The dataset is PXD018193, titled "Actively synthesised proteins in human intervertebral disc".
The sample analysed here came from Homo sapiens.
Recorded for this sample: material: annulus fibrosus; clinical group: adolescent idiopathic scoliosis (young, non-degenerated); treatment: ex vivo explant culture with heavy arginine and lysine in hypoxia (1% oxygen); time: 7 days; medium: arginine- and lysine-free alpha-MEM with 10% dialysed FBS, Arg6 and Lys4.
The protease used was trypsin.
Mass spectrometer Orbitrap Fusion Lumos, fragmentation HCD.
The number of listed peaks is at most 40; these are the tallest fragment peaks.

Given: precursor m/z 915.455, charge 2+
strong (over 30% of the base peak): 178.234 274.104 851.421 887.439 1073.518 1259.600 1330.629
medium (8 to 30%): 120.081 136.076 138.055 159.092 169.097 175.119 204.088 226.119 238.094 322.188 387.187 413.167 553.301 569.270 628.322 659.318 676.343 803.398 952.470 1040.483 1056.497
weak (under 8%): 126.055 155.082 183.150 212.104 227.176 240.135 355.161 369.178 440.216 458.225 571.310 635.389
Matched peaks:
175.119,y1
322.188,y2
676.343,y5
887.439,y7
1073.518,y8
1259.600,y9
1330.629,y10
274.104,b3
387.187,b4
571.310,b6
659.318,y5-NH3
1056.497,y8-NH3
369.178,b4-H2O
553.301,b6-H2O
212.104,internal PN
226.119,internal PQ
227.176,internal LL
355.161,internal PQE
120.081,imm(F)
159.092,imm(W)
Putative peptide: TGDLLAWWPNPQEFR
Confidence: confident, 99%
Modified residues: none; Elemental formula: C86H120N22O23; Monoisotopic mass: 1828.8897 Da; Matched intensity: 57%; Bond coverage: 9 of 14; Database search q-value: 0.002; Protein: Cartilage intermediate layer protein 2 (CILP2, Q8IUL8); Position in protein: 923-937; Species: Homo sapiens; Termini: one end was not made by the enzyme; Residues the ladder does not order: T1-D3, P9-N10, P11-E13